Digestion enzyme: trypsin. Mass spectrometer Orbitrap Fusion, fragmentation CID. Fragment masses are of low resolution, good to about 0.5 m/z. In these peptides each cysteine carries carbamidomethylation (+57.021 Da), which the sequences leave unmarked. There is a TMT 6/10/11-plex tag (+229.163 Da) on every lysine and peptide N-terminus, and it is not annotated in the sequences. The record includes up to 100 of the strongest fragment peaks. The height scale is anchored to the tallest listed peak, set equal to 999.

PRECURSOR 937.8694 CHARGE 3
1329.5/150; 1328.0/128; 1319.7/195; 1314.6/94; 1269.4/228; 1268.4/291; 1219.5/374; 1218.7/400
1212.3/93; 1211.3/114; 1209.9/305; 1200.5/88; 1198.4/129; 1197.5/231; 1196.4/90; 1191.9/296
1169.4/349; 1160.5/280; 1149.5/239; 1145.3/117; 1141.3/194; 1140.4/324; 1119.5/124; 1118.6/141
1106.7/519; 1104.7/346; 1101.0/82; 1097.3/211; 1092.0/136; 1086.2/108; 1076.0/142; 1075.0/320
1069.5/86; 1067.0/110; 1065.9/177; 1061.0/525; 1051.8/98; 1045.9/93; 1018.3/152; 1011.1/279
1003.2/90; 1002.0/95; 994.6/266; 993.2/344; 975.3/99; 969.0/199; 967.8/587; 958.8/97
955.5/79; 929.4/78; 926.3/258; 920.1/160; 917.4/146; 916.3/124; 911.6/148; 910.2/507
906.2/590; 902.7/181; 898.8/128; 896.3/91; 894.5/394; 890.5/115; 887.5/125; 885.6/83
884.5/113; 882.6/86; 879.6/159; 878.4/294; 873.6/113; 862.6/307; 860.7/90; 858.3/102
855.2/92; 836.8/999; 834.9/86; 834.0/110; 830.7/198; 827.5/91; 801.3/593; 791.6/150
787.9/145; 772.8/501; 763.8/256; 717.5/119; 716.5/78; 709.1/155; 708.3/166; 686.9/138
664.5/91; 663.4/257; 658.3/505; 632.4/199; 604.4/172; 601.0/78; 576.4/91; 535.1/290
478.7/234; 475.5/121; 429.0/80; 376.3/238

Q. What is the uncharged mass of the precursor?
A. The neutral mass is 2810.586 Da, from (m/z − 1.00728) × 3.

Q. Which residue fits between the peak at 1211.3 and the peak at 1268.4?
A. The interval measures 57.1 and matches glycine (G), residue mass 57.0.

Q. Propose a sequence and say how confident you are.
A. KVAVVLMDTQGAFDSQSTVK
Reliability: secure, 99%

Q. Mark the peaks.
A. 576.4 -> y3 | 658.3 -> a2 | 708.3 -> b9^2+ | 772.8 -> b10^2+ | 801.3 -> b11^2+ | 836.8 -> b12^2+ | 878.4 -> y6 | 910.2 -> b13^2+ | 929.4 -> y15^2+ | 955.5 -> b5 | 967.8 -> b14^2+ | 975.3 -> y7-H2O | 993.2 -> y7 | 1011.1 -> b15^2+ | 1075.0 -> b16^2+ | 1118.6 -> b17^2+ | 1140.4 -> y8 | 1141.3 -> y8 isotope | 1169.4 -> b18^2+ | 1211.3 -> y9 | 1212.3 -> y9 isotope | 1218.7 -> b19^2+ | 1268.4 -> y10 | 1269.4 -> y10 isotope | 1314.6 -> b8

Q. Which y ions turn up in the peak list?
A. y3, y6, y7, y8, y9, y10 and y15.

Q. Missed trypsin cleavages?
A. Cleavage did not occur after K1; the total is 1.

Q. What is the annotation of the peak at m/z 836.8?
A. At m/z 836.8 the ion is b12^2+, which denotes the first 12 residues (KVAVVLMDTQGA), charge 2+.